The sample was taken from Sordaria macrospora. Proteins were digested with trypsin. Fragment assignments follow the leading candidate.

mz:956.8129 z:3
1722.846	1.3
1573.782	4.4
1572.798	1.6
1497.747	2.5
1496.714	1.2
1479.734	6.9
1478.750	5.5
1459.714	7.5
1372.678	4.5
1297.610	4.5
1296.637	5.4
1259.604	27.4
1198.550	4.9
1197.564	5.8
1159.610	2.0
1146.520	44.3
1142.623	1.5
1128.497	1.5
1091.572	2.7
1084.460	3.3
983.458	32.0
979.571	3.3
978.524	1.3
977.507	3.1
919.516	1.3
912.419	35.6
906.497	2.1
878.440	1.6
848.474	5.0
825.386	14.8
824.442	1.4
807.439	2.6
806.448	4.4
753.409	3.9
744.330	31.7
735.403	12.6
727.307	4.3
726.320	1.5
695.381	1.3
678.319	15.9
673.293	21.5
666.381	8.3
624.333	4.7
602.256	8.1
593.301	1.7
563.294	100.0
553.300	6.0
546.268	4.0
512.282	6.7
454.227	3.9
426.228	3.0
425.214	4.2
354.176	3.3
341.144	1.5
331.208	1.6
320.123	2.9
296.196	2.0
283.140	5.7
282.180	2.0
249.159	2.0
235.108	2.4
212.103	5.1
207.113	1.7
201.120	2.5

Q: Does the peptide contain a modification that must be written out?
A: The answer is no.

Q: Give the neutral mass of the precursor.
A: Subtract 1.00728 from the m/z and multiply the result by 3: 2867.417 Da.

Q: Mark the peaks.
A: y4 = 563.294 | y5 +D = 678.319 | y6 +F = 825.386 | y7 +S = 912.419 | y8 +A = 983.458 | y9 +Y = 1146.520 | y10 +L = 1259.604 | y11 +I = 1372.678 | y12 +S = 1459.714 | y13 +L = 1572.798 | b3 +GFD = 320.123 | b6 +PNA = 602.256 | b7 +A = 673.293 | b8 +A = 744.330 | b12 = 1084.460 | y4-NH3 = 546.268 | y9-H2O = 1128.497 | b8-H2O = 726.320 | b8-NH3 = 727.307 | internal-YA-CO = 207.113 | internal-PN = 212.103 | internal-YA = 235.108 | internal-PNA = 283.140 | internal-PEGG = 341.144 | internal-PNAA = 354.176 | internal-PNAAA = 425.214 | internal-PEGGL = 454.227 | internal-PEGGLV = 553.300

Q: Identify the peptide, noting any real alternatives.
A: GFDPNAAAPEGGLVLSILYASFDPYQR
Estimated confidence: confident, 99%
Competing matches: n/a

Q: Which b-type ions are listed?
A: b3, b6, b7, b8 and b12.

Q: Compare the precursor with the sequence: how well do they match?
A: With a calculated m/z of 956.8116, the error comes to +1.3 ppm.

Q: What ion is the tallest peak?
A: Ion y4 is the peak at m/z 563.294: the last 4 residues (PYQR), charge 1+.